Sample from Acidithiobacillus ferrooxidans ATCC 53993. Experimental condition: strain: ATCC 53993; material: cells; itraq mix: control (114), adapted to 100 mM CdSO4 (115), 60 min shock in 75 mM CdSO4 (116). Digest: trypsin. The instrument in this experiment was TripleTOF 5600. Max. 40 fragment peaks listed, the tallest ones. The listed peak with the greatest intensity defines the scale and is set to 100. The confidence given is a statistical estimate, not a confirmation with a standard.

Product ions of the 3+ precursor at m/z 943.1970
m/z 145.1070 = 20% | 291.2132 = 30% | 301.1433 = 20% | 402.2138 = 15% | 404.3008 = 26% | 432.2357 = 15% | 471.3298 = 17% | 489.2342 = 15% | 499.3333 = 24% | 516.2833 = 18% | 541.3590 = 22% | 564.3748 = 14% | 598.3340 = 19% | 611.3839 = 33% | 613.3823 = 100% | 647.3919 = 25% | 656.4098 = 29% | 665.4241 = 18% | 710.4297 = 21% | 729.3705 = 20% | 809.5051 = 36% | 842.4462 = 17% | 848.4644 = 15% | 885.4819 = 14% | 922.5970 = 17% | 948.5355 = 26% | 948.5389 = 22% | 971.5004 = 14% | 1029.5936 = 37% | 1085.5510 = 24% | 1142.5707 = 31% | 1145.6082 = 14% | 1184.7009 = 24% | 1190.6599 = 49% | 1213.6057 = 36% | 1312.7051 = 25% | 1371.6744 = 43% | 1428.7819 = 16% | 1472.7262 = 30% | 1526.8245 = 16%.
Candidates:
* [iTRAQ4plex]-LLGANPVIVGTAGQDFTPYLDHLK[iTRAQ4plex] 90%
Modifications: an iTRAQ 4-plex tag on the N-terminus and an iTRAQ 4-plex tag on K24; Elemental formula: C125[13C]6H207N31[15N]2O36; Calculated monoisotopic mass: 2826.5524 Da; Backbone bonds with an ion: 9 of 23; Source protein: Carbohydrate kinase family protein (DN052_05620, A0A2W1K6P3)
Peaks accounted for: 291.2132 y(1); 404.3008 y(2); 541.3590 y(3); 1029.5936 y(7); 499.3333 b(4); 613.3823 b(5); 710.4297 b(6); 809.5051 b(7); 922.5970 b(8); 489.2342 PYLD internal